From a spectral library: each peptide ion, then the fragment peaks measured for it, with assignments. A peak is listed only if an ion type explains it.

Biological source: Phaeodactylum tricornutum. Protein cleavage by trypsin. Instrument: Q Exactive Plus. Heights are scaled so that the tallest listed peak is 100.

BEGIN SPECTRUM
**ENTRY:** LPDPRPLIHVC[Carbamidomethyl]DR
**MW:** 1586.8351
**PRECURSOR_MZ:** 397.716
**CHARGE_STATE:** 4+
mass        I(rel) [%]  annotation
-----------------------------------
110.071     100         imm(H)
175.118     69          y1
211.143     12          b2
326.169     20          b3
343.655     24          y5^2
421.563     90          y10^3
450.174     46          y3
464.298     29          internal-PRPL
549.243     74          y4
577.379     59          internal-PRPLI
631.841     30          y10^2
END SPECTRUM
Conf.: secure

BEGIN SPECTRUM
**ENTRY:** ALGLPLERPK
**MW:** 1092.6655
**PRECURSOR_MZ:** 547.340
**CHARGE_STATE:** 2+
mass        I(rel) [%]  annotation
-----------------------------------
84.045      10          imm(E-H2O)
84.081      13          imm(K-NH3)
86.097      81          imm(L/I)
102.055     7           imm(E)
129.102     18          y1-H2O
130.086     5           y1-NH3
143.117     15          internal-LG-CO
147.112     6           y1
157.133     38          a2
171.112     6           internal-LG
185.128     37          b2
242.149     77          b3
244.164     9           y2
370.225     27          y6^2
496.286     8           internal-PLER
529.308     7           y4
642.389     8           y5
722.418     6           y6-NH3
739.442     100         y6
909.548     19          y8
END SPECTRUM
Conf.: secure